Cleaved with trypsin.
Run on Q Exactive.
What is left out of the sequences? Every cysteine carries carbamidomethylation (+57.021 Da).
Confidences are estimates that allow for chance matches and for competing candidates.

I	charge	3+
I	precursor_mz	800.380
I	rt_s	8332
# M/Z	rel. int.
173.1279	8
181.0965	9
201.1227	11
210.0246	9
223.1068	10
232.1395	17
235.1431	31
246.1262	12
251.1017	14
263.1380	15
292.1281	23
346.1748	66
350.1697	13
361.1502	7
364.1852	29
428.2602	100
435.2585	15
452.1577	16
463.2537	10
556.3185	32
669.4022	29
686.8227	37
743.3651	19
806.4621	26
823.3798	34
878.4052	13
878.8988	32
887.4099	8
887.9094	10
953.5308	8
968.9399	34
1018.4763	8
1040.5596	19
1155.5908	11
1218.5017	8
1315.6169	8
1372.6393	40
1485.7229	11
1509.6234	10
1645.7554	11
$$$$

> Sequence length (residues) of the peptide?
Its length is 20 residues.

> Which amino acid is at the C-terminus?
Arginine, i.e. R.

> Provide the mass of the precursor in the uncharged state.
In daltons, 2398.118, from (m/z − 1.00728) × 3.

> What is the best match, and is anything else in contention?
LSYVYQCIGCDSFHLQPVGR
Estimated probability: 99%

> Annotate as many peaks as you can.
- y2, 232.1395
- y4, 428.2602
- y5, 556.3185
- y6, 669.4022
- y7, 806.4621
- y8, 953.5308
- y9, 1040.5596
- y10, 1155.5908
- y11, 1315.6169
- y12, 1372.6393
- y12(2+), 686.8227
- y13, 1485.7229
- y13(2+), 743.3651
- y14, 1645.7554
- y14(2+), 823.3798
- y15(2+), 887.4099
- y16(2+), 968.9399
- y17(2+), 1018.4763
- b2, 201.1227
- b3, 364.1852
- b4, 463.2537
- y15-18(2+), 878.4052
- y15-17(2+), 878.8988
- b3-18, 346.1748
- a2, 173.1279
- a4, 435.2585
- int SY-28, 223.1068
- int YV-28, 235.1431
- int SY, 251.1017
- int YV, 263.1380
- int YQ, 292.1281
- int SYV, 350.1697
- int YQC, 452.1577
- y15(2+) 13C, 887.9094

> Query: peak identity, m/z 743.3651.
The ion y13(2+) accounts for m/z 743.3651: the last 13 residues (IGCDSFHLQPVGR), charge 2+.

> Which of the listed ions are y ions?
y2, y4, y5, y6, y7, y8, y9, y10, y11, y12, y13, y14, y15, y16 and y17.

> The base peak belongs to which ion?
The signal at m/z 428.2602 corresponds to y4, namely the last 4 residues (PVGR), charge 1+.

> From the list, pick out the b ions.
b2, b3 and b4.